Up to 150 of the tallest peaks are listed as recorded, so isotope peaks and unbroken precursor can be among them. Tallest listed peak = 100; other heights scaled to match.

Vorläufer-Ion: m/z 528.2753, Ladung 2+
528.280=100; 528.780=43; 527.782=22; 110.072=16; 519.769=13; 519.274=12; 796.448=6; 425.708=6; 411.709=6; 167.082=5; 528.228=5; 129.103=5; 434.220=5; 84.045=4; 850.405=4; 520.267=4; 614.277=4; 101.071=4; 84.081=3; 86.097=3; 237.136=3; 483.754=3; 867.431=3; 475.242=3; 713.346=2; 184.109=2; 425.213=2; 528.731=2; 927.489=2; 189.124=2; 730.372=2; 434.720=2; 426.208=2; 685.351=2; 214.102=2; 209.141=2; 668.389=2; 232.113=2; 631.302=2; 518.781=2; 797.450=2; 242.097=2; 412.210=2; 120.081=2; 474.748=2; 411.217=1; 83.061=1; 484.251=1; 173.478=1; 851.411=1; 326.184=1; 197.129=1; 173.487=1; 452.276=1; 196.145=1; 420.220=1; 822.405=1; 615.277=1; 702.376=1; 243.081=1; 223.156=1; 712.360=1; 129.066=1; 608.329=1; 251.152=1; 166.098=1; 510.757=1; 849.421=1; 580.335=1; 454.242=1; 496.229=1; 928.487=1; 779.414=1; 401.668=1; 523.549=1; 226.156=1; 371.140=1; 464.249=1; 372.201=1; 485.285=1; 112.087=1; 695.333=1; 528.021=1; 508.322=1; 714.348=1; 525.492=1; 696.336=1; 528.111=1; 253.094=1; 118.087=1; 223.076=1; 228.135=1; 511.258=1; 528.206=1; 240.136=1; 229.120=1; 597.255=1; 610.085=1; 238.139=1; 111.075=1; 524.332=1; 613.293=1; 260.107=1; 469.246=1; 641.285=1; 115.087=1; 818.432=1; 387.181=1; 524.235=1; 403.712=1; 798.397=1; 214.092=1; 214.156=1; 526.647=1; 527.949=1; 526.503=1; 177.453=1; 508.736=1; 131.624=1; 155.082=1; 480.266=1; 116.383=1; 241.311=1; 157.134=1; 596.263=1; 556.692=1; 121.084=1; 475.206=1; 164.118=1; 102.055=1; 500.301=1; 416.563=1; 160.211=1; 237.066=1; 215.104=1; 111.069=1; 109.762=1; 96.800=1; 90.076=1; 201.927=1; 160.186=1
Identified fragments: 189.124 -> y2 | 326.184 -> y3 | 668.389 -> y6 | 796.448 -> y7 | 927.489 -> y8 | 464.249 -> y8^2 | 260.107 -> b2 | 631.302 -> b5 | 730.372 -> b6 | 867.431 -> b7 | 434.220 -> b7^2 | 483.754 -> b8^2 | 779.414 -> y7-NH3 | 242.097 -> b2-H2O | 243.081 -> b2-NH3 | 371.140 -> b3-NH3 | 613.293 -> b5-H2O | 614.277 -> b5-NH3 | 712.360 -> b6-H2O | 713.346 -> b6-NH3 | 849.421 -> b7-H2O | 850.405 -> b7-NH3 | 425.213 -> b7-H2O^2 | 425.708 -> b7-NH3^2 | 474.748 -> b8-H2O^2 | 475.242 -> b8-NH3^2 | 101.071 -> a1 | 232.113 -> a2 | 702.376 -> a6 | 519.274 -> parent-H2O^2 | 519.769 -> parent-NH3^2 | 528.280 -> parent^2 | 209.141 -> VH-CO internal | 237.136 -> VH internal | 372.201 -> QSR internal | 84.045 -> Imm-Q-NH3 | 110.072 -> Imm-H | 112.087 -> Imm-R-NH3 | 111.075 -> Imm-H isotope | 238.139 -> VH internal isotope | 426.208 -> b7-NH3^2 isotope | 434.720 -> b7^2 isotope | 520.267 -> parent-NH3^2 isotope | 528.780 -> parent^2 isotope | 615.277 -> b5-NH3 isotope | 714.348 -> b6-NH3 isotope | 797.450 -> y7 isotope | 851.411 -> b7-NH3 isotope | 928.487 -> y8 isotope
Peptide call: QMQSRVHVA (confidence 99%)
Modifications: none
Calculated mass: 1054.5342 Da
Share of listed intensity explained: 70%
Backbone bonds with an ion: 7 of 8
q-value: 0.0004
Protein's organism: Homo sapiens
Residues the ladder does not order: S4-R5

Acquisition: Source organism: Homo sapiens. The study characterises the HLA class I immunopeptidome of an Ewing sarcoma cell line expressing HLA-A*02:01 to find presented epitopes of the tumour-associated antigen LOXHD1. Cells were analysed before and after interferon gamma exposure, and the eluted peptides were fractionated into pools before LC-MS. Note that the peptides were measured with no protease digestion. MS instrument: Orbitrap Fusion | fragmentation: HCD.